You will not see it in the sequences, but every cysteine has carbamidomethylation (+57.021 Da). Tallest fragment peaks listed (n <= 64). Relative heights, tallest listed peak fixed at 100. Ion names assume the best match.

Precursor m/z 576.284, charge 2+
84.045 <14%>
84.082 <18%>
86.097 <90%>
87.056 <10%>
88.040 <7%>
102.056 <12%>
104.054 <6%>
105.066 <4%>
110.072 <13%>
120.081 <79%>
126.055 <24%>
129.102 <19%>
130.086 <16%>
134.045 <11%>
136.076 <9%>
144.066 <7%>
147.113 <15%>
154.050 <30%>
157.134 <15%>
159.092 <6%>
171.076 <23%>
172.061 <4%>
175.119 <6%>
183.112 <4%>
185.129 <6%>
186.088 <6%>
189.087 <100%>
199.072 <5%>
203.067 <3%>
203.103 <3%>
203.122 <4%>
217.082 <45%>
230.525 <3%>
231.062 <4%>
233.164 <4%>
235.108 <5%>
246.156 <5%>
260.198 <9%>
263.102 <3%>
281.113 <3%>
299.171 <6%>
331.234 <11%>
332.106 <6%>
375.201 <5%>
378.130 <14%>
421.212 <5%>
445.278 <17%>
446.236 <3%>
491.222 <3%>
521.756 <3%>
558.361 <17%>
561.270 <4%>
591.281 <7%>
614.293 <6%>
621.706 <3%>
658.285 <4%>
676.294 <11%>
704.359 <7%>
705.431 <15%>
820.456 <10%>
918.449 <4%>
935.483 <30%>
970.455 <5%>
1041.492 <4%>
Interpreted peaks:
| m/z | ion |
|---|---|
| 84.045 | imm E-H2O |
| 84.082 | imm K-NH3 |
| 86.097 | imm L/I |
| 87.056 | imm N |
| 88.040 | imm D |
| 102.056 | imm E |
| 120.081 | imm F |
| 129.102 | y1-H2O |
| 130.086 | y1-NH3 |
| 147.113 | y1 |
| 157.134 | internal-AL-CO |
| 185.129 | internal-AL |
| 186.088 | internal-NA |
| 189.087 | a2 |
| 199.072 | b2-H2O |
| 203.067 | internal-DD-CO |
| 217.082 | b2 |
| 231.062 | internal-DD |
| 235.108 | internal-DF-CO |
| 260.198 | y2 |
| 263.102 | internal-DF |
| 299.171 | internal-LNA |
| 331.234 | y3 |
| 332.106 | b3 |
| 375.201 | internal-FLN |
| 378.130 | internal-DDF |
| 445.278 | y4 |
| 558.361 | y5 |
| 705.431 | y6 |
| 820.456 | y7 |
| 918.449 | y8-NH3 |
| 935.483 | y8 |
Proposed peptide: SEDDFLNALK (99%)
Mods: none; Calculated mass: 1150.5506 Da; Explained intensity: 73%; Backbone bonds with an ion: 8 of 9; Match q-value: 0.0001; Precursor neutral mass: 1150.553 Da

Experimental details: The digest was prepared with trypsin. MS2 fragmentation method: HCD.